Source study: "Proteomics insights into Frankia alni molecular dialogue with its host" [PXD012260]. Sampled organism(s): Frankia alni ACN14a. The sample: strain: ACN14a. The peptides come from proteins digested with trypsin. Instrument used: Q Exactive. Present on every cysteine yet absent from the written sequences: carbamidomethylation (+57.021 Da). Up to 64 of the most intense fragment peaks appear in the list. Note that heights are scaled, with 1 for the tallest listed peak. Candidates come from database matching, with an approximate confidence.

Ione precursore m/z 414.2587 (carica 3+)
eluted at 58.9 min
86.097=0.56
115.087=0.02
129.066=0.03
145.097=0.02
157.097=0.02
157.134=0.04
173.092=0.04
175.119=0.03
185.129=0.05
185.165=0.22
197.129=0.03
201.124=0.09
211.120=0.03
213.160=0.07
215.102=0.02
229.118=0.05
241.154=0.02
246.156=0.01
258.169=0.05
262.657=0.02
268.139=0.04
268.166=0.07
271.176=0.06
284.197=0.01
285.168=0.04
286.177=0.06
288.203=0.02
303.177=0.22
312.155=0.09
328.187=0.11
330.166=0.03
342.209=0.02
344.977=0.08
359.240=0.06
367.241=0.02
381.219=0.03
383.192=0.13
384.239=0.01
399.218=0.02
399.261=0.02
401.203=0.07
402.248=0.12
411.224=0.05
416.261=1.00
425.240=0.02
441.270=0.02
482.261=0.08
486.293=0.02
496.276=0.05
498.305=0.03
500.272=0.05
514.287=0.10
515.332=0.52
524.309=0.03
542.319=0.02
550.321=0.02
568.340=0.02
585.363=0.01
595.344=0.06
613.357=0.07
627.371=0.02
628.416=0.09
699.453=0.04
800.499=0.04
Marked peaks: y_2 +RL 288.203 | y_3 +A 359.240 | y_4 +G 416.261 | y_5 +V 515.332 | y_5^2 258.169 | y_6 +L 628.416 | y_7 +A 699.453 | y_8 +T 800.499 | b_2 +LV 213.160 | b_3 +D 328.187 | b_4 +L 441.270 | b_5 +T 542.319 | b_6 +A 613.357 | y_2-17 271.176 | y_5-17 498.305 | b_5-18 524.309 | b_6-18 595.344 | a_2 185.165 | a_6 585.363 | internal GA 129.066 | internal TA-28 145.097 | internal VG 157.097 | internal AL-28 157.134 | internal TA 173.092 | internal AL 185.129 | internal DL-28 201.124 | internal VD 215.102 | internal DL 229.118 | internal LTA-18 268.166 | internal ALV 284.197 | internal GAR 285.168 | internal LTA 286.177 | internal DLT-18 312.155 | internal DLT 330.166 | internal VGAR 384.239 | internal LTAL 399.261 | internal DLTA 401.203 | immonium L/I 86.097
Peptide matches:
#1 LVDLTALVGARL [0.99]
Calculated monoisotopic mass: 1239.7551 Da | Error: -0.6 ppm | Cleavages seen: 9 of 11 | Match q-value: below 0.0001 | Protein: Glyceraldehyde-3-phosphate dehydrogenase A (gapA, Q0RH05) | Position in protein: 324-335 | Residues whose order the peaks leave open: L1-V2, R11-L12